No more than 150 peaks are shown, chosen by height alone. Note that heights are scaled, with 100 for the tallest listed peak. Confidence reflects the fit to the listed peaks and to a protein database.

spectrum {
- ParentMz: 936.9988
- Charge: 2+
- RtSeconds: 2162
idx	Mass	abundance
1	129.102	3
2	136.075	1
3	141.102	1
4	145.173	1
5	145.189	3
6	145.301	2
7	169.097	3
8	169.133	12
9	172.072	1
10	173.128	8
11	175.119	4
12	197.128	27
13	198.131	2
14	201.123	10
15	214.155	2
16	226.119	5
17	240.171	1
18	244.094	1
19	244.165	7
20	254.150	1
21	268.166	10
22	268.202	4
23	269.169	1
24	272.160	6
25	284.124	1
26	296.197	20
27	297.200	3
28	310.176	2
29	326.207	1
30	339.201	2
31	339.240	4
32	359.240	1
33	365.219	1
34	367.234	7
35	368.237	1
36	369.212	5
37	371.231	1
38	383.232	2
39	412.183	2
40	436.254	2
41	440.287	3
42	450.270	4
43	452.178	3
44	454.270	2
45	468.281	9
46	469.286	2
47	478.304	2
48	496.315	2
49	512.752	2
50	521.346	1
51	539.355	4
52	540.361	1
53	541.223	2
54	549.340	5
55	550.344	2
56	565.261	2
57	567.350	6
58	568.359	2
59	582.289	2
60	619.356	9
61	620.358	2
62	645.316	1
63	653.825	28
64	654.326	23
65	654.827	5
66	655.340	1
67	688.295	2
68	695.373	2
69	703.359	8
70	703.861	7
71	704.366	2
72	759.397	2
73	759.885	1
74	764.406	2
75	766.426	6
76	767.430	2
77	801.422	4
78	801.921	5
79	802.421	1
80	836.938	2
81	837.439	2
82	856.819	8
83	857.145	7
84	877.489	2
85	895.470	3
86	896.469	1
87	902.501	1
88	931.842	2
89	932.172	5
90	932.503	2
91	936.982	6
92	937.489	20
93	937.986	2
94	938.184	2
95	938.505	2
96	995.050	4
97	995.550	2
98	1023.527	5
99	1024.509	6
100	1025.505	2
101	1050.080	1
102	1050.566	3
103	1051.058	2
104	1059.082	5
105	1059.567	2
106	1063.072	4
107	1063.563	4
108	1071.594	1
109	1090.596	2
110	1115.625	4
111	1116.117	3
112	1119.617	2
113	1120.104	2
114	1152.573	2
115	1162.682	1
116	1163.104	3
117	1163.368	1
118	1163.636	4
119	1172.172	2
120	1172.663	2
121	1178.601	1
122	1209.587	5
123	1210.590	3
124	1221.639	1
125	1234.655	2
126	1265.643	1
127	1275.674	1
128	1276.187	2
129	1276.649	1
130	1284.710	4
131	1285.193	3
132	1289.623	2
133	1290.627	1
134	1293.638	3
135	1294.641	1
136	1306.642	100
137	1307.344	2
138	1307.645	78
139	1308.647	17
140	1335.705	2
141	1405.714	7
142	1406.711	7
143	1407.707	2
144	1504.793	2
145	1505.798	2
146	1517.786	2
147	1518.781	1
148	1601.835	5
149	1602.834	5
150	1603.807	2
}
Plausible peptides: {"SIAPVVPGEQEFPYAIR": 0.99}
Elemental formula: C87H133N21O25
Calculated monoisotopic mass: 1871.9781 Da
Mass error: +2.6 ppm
Bonds covered: 13 of 16
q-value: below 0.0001
Species: Akkermansia muciniphila
Explained peaks: imm Y 136.075, int AP-CO 141.102, int AP 169.097, int PV-CO 169.133, a2 173.128, y1 175.119, int PV 197.128, int PV isotope 198.131, b2 201.123, a3 244.165, b3-H2O 254.150, int APV 268.166, int APV isotope 269.169, b3 272.160, int PGE 284.124, int PVV 296.197, int PVV isotope 297.200, y3 359.240, int APVV 367.234, int APVV isotope 368.237, b4 369.212, int PGEQ 412.183, a5 440.287, b5-H2O 450.270, b5 468.281, b5 isotope 469.286, a6 539.355, a6 isotope 540.361, int PGEQE 541.223, b6-H2O 549.340, b6-H2O isotope 550.344, b6 567.350, b6 isotope 568.359, y5 619.356, y5 isotope 620.358, y11-NH3++ 645.316, y11++ 653.825, y11++ isotope 654.326, y11++ 2nd isotope 654.827, int PGEQEF 688.295, y12++ 703.359, y12++ isotope 703.861, y12++ 2nd isotope 704.366, y6 766.426, y6 isotope 767.430, y14++ 801.422, y14++ isotope 801.921, y14++ 2nd isotope 802.421, y15++ 836.938, y15++ isotope 837.439, y7 895.470, y7 isotope 896.469, y8 1023.527, y9 1152.573, y10 1209.587, y10 isotope 1210.590, y11-NH3 1289.623, y11-NH3 isotope 1290.627, y11 1306.642, y11 isotope 1307.645, y11 2nd isotope 1308.647, y12 1405.714, y12 isotope 1406.711, y12 2nd isotope 1407.707, y13 1504.793, y13 isotope 1505.798, y14 1601.835, y14 isotope 1602.834

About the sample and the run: Sample: Akkermansia muciniphila ATCC BAA-835. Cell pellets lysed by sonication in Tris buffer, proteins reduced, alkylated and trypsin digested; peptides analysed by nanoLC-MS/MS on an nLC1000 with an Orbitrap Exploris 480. Conditions of this sample: strain: MucT (ATCC BAA-835); material: cells; medium: basal medium; treatment: vehicle control; time: 12 h. The protein sample was treated with trypsin for digestion. For these measurements the instrument was Orbitrap Exploris 480 and fragmentation was done by HCD.